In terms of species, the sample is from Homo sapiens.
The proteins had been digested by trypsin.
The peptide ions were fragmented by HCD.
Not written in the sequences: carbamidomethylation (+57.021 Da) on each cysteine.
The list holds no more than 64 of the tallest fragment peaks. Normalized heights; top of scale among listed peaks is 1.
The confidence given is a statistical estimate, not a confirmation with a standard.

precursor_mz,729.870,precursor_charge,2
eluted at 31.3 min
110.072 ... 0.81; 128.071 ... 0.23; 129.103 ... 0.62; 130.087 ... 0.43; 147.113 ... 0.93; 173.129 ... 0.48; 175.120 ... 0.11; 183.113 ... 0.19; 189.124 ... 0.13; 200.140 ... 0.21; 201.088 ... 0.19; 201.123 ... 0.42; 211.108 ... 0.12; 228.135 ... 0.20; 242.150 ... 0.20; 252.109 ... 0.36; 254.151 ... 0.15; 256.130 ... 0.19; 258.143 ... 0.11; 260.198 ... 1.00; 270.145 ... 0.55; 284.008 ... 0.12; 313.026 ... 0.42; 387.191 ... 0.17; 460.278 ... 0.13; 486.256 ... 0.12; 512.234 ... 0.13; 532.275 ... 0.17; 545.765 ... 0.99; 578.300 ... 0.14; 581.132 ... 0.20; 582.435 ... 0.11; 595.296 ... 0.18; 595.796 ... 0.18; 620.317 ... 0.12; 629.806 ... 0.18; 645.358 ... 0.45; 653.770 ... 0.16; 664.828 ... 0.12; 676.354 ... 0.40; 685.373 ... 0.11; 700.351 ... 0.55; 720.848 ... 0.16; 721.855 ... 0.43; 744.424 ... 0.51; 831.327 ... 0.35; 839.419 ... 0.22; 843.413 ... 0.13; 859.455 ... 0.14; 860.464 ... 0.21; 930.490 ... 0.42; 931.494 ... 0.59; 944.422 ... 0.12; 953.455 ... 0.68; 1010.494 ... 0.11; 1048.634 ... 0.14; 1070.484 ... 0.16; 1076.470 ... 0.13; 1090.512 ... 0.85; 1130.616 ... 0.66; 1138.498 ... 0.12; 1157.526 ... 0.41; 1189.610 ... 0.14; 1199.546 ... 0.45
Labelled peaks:
147.11,y1 +K
260.20,y2 +I
460.28,y4 +AE
676.35,y6 +SE
839.42,y7 +Y
953.46,y8 +N
1090.51,y9 +H
545.77,y9 2+
595.30,y10 2+ +V
270.15,b2 +[+42.0106]-NI
620.32,b5 +VHN
1070.48,b9
1199.55,b10 +E
129.10,y1-H2O
130.09,y1-NH3
242.15,a2
201.09,internal EA
252.11,internal HN
110.07,Imm-H
595.80,y10 2+ iso1
Candidate: [+42.0106]-NIVHNYSEAEIK
Conf.: secure
Mods: acetylation on the N-terminus; Monoisotopic mass: 1457.7151 Da; Matched intensity: 48%; Order taken from the database: N1-I2, S7-E8